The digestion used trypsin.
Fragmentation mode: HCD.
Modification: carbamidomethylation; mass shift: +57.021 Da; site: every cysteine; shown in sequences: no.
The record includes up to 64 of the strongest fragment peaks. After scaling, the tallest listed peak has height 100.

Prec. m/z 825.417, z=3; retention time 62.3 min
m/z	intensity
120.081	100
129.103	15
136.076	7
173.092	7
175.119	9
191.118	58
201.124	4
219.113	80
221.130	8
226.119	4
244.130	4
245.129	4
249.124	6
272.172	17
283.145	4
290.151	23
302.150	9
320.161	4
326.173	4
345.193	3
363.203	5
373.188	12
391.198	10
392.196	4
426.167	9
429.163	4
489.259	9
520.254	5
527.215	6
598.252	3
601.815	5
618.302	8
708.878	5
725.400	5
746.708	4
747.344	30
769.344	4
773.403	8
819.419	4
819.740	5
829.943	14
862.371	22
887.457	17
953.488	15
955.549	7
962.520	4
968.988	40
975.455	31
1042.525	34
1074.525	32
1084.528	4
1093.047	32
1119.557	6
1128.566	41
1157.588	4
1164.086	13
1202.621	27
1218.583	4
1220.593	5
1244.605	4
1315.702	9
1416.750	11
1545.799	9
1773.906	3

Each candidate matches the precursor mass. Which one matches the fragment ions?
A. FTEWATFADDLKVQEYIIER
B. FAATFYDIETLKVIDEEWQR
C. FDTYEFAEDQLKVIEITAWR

Answer: B
Match counts for b and y ions: 3 for A, 25 for B and 3 for C.

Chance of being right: 99%
What each peak is:
imm(F): 120.081
imm(Y): 136.076
internal AT: 173.092
y1: 175.119
a2: 191.118
b2: 219.113
internal TF-CO: 221.130
internal AAT-H2O: 226.119
internal AAT: 244.130
internal TF: 249.124
b3: 290.151
internal ATF-H2O: 302.150
internal ATF: 320.161
a4: 363.203
b4-H2O: 373.188
b4: 391.198
internal FYD: 426.167
y3: 489.259
b5-H2O: 520.254
internal TFYD: 527.215
y9(2+): 601.815
y4: 618.302
y11(2+): 708.878
y5: 747.344
y12(2+): 773.403
parent-H2O(3+): 819.419
parent-NH3(3+): 819.740
y13(2+): 829.943
y6: 862.371
y14(2+): 887.457
y15(2+): 968.988
y7: 975.455
y16(2+): 1042.525
y8: 1074.525
y17-NH3(2+): 1084.528
y17(2+): 1093.047
y18-H2O(2+): 1119.557
y18(2+): 1128.566
y19(2+): 1164.086
y9: 1202.621
y10: 1315.702
y11: 1416.750
y12: 1545.799
y14: 1773.906